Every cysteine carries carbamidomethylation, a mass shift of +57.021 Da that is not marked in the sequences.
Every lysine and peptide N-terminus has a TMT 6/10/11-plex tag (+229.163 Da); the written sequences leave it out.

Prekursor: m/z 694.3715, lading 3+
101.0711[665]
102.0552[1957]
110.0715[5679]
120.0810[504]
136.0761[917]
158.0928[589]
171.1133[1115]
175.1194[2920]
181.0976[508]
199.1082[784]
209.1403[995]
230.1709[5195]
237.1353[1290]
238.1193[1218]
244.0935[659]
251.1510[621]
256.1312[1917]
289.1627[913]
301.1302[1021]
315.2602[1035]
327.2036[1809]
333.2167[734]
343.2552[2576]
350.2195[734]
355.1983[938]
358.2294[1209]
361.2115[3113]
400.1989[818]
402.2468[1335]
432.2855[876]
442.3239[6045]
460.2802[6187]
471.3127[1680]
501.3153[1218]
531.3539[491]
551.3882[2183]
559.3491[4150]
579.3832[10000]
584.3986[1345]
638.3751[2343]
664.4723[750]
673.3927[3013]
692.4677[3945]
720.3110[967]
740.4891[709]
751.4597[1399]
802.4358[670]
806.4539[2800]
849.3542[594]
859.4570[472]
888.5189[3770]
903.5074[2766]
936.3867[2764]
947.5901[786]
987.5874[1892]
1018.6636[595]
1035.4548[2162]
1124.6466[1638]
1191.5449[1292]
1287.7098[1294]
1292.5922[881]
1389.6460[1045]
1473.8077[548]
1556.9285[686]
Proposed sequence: IVHLPTGVVSECQQER
Match confidence: 99%
Other contenders: nothing close
Mods: only the fixed ones; Mass error: -0.5 ppm; Share of listed intensity explained: 50%; Bond coverage: 12 of 15; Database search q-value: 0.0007; From protein: Peptide chain release factor 1-like, mitochondrial (MTRF1L, Q9UGC7); Organism: Homo sapiens; Precursor neutral mass: 2080.093 Da; Order not shown by the fragments: C12-E15
Labelled peaks: {"579.3832": "b3", "442.3239": "b2", "110.0715": "H immonium", "230.1709": "tag ion", "692.4677": "b4", "175.1194": "y1", "936.3867": "y7", "343.2552": "b1", "551.3882": "a3", "1035.4548": "y8", "102.0552": "E immonium", "256.1312": "int. PTG", "1191.5449": "y10", "238.1193": "int. PTG-H2O", "1389.6460": "y12", "315.2602": "a1", "720.3110": "y5", "355.1983": "int. PTGV", "1292.5922": "y11", "947.5901": "b7", "664.4723": "a4", "350.2195": "int. VHL", "101.0711": "Q immonium", "849.3542": "y6", "158.0928": "y1-NH3"}

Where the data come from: The sample was taken from Homo sapiens. Protein cleavage by trypsin. Source instrument: Q Exactive HF-X. The peak lists were processed by MaxQuant, which moves fragments of known charge to their 1+ m/z.